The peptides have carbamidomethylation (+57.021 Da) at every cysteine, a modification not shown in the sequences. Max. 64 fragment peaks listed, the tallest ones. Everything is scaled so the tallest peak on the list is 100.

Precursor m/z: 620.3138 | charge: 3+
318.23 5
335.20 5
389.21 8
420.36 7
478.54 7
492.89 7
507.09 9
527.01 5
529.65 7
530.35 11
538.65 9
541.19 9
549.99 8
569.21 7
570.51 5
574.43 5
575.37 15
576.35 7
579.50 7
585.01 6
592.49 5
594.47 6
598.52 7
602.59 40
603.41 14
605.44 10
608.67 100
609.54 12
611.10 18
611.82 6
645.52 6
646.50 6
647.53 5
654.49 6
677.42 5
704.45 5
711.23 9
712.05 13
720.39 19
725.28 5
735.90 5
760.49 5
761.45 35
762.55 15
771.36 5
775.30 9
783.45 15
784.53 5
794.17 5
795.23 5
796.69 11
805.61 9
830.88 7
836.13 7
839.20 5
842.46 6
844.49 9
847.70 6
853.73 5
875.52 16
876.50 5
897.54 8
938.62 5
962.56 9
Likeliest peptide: LK(+8.01)GISFENSNGEWAYK(+8.01)
How sure: 0.99
Modifications: a heavy SILAC label on K2 and a heavy SILAC label on K16 | Formula: C72[13C]12H123N17[15N]4O26 | Theoretical neutral mass: 1857.9232 Da | Error: -2.0 ppm | Backbone bonds with an ion: 11 of 15 | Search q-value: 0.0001 | Precursor neutral mass: 1857.920 Da | Order taken from the database: L1-K2, G3-I4, S5-F6, Y15-K16
Marked peaks:
| m/z | ion |
|---|---|
| 318.23 | y2 |
| 389.21 | y3 |
| 575.37 | y4 |
| 704.45 | y5 |
| 761.45 | y6 |
| 875.52 | y7 |
| 962.56 | y8 |
| 538.65 | y9^2+ |
| 720.39 | y12^2+ |
| 805.61 | y14^2+ |
| 420.36 | b4 |
| 654.49 | b6 |
| 783.45 | b7 |
| 897.54 | b8 |
| 492.89 | b9^2+ |
| 549.99 | b10^2+ |
| 541.19 | b10-H2O^2+ or b10-NH3^2+ |
| 576.35 | y4 iso1 |
| 762.55 | y6 iso1 |
| 784.53 | b7 iso1 |
| 876.50 | y7 iso1 |

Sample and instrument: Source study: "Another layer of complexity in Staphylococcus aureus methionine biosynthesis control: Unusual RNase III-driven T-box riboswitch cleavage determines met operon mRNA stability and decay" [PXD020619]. Taxon: Staphylococcus aureus subsp. aureus str. Newman. The digesting enzyme was trypsin. The fragmentation method was CID. Fragment masses are of low resolution, good to about 0.5 m/z.